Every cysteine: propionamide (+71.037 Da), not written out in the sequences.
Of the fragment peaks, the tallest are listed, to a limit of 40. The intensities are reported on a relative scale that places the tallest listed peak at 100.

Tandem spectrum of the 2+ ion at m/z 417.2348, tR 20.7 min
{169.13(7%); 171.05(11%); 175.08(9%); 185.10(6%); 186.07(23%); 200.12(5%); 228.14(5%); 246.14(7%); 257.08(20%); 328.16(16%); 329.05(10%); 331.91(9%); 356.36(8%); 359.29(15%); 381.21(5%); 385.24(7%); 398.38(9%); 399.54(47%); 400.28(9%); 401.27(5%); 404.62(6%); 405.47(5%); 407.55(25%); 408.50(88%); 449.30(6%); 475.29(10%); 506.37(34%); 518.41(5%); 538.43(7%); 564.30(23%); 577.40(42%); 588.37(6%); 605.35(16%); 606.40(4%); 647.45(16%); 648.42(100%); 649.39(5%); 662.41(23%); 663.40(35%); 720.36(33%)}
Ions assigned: 169.13 = b2-NH3, 175.08 = y1, 186.07 = b2, 228.14 = y2-H2O, 246.14 = y2, 257.08 = b3, 328.16 = b4, 359.29 = y3, 408.50 = parent-H2O++, 475.29 = b5, 506.37 = y4, 577.40 = y5, 588.37 = b6, 648.42 = y6, 649.39 = y6 isotope
Call: GQAAFIAR - 99%
Monoisotopic mass: 832.4555 Da; Precursor error: -0.6 ppm; Share of listed intensity explained: 54%; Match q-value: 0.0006; Stretches of unproven order: G1-Q2

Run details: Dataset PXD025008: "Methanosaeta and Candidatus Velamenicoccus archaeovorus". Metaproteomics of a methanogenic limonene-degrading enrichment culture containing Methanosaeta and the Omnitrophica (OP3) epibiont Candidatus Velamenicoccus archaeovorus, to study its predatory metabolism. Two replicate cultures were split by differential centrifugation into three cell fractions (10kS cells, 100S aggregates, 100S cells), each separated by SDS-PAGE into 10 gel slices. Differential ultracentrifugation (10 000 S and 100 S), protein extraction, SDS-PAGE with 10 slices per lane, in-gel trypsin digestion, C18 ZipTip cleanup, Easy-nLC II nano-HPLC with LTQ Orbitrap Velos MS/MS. Sample conditions: run type: fraction series; organism: Methanosaeta and Candidatus Velamenicoccus archaeovorus (enrichment culture); material: cells; medium: methanogenic medium with limonene as carbon source; extract: 10 000 S pellet (10kS cells); fraction: gel slice 02. The protease used was trypsin. MS2 spectra: CID, acquired on LTQ Orbitrap Velos. Fragment masses are of low resolution, good to about 0.5 m/z.